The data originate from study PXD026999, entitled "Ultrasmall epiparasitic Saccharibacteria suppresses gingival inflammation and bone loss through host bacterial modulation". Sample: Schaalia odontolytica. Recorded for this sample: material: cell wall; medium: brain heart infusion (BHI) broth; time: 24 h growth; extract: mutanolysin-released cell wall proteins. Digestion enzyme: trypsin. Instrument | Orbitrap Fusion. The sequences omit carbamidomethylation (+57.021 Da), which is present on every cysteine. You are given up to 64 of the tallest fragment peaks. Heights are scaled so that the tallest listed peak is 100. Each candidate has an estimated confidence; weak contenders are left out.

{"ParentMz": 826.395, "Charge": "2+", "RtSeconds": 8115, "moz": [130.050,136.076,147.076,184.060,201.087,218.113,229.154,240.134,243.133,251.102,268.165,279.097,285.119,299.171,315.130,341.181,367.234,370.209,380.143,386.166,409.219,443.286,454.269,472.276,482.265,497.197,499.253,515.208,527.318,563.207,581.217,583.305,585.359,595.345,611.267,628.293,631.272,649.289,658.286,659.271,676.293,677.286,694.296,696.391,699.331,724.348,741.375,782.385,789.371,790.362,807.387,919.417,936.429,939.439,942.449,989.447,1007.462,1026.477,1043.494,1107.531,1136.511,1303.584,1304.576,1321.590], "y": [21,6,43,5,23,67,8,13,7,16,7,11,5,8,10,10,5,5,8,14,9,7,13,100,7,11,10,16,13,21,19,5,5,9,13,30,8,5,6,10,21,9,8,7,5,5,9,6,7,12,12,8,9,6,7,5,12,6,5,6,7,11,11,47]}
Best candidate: DYTNSIIEAENAIAQ
ID confidence: 0.99
Modifications: none | Chemical formula: C70H110N18O28 | Calculated mass: 1650.7737 Da | Residues the ladder does not order: D1-Y2, N4-S5, N11-A12
Interpreted peaks:
147.076 y1
218.113 y2
279.097 b2
380.143 b3
581.217 b5
694.296 b6
807.387 b7
936.429 b8
1007.462 b9
1136.511 b10
1321.590 b12
130.050 y1-NH3
201.087 y2-NH3
499.253 y5-NH3
628.293 y6-NH3
699.331 y7-NH3
563.207 b5-H2O
676.293 b6-H2O
789.371 b7-H2O
790.362 b7-NH3
989.447 b9-H2O
1303.584 b12-H2O
251.102 a2
243.133 IE internal
299.171 NAI internal
315.130 AEN internal
370.209 NAIA internal
386.166 AENA internal
136.076 imm(Y)
1304.576 b12-H2O 13C